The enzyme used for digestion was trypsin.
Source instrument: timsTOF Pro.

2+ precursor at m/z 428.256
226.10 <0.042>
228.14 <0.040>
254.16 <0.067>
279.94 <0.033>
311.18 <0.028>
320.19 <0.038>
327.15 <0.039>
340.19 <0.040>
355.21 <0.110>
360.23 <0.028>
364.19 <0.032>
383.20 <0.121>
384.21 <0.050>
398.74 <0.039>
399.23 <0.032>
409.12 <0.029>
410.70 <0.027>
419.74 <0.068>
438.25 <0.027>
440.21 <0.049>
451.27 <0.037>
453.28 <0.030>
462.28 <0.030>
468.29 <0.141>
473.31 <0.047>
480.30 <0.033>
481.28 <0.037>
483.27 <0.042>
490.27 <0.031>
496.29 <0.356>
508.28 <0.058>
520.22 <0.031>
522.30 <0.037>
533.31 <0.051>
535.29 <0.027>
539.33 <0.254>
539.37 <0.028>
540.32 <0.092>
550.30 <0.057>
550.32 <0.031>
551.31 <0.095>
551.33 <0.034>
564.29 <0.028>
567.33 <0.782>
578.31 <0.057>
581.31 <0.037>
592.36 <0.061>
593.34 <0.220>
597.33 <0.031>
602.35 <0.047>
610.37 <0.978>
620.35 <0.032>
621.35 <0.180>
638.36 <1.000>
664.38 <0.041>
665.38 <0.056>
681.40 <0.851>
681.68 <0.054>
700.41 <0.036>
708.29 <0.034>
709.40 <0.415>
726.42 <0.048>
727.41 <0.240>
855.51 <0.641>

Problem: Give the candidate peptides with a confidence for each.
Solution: RPELAAAK
Posterior probability: 0.99

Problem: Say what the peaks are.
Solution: 254.16 -> b2+ | 311.18 -> b6-NH3++ | 340.19 -> int PEL | 355.21 -> b7++ | 360.23 -> y4+ | 383.20 -> b3+ | 419.74 -> prec-NH3++ | 468.29 -> a4+ | 473.31 -> y5+ | 496.29 -> b4+ | 550.30 -> b5-NH3+ | 567.33 -> b5+ | 602.35 -> y6+ | 610.37 -> a6+ | 620.35 -> b6-H2O+ | 638.36 -> b6+ | 681.40 -> y7-H2O+ | 709.40 -> b7+ | 855.51 -> prec+

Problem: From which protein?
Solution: Electron transfer flavoprotein subunit alpha (CCNA_00763, A0A0H3C7R1), residues 186 to 193.

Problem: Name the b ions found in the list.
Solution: b2, b3, b4, b5, b6 and b7.

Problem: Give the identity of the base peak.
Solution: m/z 638.36: b6+, the first 6 residues (RPELAA), charge 1+.